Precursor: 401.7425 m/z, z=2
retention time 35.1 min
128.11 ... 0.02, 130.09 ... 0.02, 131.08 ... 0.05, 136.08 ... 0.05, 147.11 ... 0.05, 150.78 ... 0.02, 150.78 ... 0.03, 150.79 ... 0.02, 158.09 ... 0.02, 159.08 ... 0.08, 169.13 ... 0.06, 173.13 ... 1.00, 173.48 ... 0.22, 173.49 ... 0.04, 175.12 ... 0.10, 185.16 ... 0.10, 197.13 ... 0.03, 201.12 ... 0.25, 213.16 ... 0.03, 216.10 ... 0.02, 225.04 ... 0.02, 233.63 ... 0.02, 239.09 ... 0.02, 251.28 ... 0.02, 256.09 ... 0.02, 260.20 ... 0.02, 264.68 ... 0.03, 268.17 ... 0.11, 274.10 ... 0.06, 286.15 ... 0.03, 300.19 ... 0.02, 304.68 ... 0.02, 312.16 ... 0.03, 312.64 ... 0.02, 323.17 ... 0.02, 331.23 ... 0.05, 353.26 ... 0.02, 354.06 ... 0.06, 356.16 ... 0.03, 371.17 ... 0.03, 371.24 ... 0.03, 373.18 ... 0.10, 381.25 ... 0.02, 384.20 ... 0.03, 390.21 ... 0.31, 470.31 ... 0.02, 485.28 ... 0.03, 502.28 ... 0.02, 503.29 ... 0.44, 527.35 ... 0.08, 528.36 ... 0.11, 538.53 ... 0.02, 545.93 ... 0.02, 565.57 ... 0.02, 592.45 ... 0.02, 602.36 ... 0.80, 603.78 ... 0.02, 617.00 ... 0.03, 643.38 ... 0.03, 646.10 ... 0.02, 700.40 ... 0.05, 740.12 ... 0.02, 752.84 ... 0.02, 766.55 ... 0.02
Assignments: 158.09 -> y1-NH3, 173.13 -> a2, 175.12 -> y1, 185.16 -> internal IV-CO, 201.12 -> b2, 213.16 -> internal IV, 216.10 -> internal SQ, 286.15 -> y2-NH3, 300.19 -> b3, 373.18 -> y3-NH3, 390.21 -> y3, 485.28 -> y4-H2O, 503.29 -> y4, 602.36 -> y5
Match: SIVISQR [favoured]
Observed mass: 801.470 Da

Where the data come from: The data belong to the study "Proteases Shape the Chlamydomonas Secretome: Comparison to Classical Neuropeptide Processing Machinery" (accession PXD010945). The biological source of the sample is Chlamydomonas reinhardtii. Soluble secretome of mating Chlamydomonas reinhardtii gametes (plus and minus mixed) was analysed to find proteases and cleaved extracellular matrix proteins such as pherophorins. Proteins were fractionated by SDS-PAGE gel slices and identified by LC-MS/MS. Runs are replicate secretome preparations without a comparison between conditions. Soluble mating secretome separated by SDS-PAGE, gel slices in-gel digested with trypsin; nanoUPLC C18 reversed-phase, 3-35% acetonitrile gradient, Orbitrap Fusion DDA; Mascot search. Experimental condition: material: soluble secretome of mating gametes; extract: SDS-PAGE gel slice, tryptic digest. Proteins were subjected to digestion with trypsin. Which instrument and fragmentation? Orbitrap Fusion and HCD.